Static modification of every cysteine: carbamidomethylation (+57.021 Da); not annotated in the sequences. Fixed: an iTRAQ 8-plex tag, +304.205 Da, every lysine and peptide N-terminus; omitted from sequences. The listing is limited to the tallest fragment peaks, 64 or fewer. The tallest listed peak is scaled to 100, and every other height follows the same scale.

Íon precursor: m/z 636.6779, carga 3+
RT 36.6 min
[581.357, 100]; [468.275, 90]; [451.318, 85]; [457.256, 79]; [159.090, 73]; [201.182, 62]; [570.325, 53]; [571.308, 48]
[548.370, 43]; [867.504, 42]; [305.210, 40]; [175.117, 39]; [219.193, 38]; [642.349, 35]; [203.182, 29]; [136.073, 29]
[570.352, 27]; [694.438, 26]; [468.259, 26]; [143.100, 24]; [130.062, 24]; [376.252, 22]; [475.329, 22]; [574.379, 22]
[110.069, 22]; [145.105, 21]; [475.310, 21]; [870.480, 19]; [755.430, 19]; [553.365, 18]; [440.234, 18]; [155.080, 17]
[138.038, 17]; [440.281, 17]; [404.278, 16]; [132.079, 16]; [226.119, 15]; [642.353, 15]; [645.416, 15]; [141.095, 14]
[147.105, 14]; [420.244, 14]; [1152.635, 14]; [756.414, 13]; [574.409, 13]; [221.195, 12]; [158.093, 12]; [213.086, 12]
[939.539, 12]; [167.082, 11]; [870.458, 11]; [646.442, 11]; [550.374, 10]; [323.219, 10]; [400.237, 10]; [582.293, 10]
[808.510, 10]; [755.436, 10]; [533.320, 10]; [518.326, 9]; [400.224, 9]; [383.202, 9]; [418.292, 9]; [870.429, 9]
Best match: YLINTENWLGPQR, confident
Formula: C80[13C]7H134N23[15N]O24 | Monoisotopic mass: 1907.0208 Da | Bond coverage: 9 of 12 | Order not shown by the fragments: N4-E6, P11-Q12
Fragment assignments: 175.117 (y1), 400.224 (y3), 457.256 (y4), 570.325 (y5), 756.414 (y6), 870.458 (y7), 468.275 (b1), 581.357 (b2), 694.438 (b3), 1152.635 (b7), 158.093 (y1-NH3), 383.202 (y3-NH3), 440.234 (y4-NH3), 440.281 (a1), 553.365 (a2), 159.090 (Imm-W), 305.210 (tag ion)

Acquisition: The sample is from Arachis hypogaea. Conditions of this sample: run type: fraction series; material: shell; extract: high-pH reversed-phase peptide fraction; itraq channels: mixed treatment conditions. The protease here was trypsin. What were the spectra measured on? TripleTOF 5600.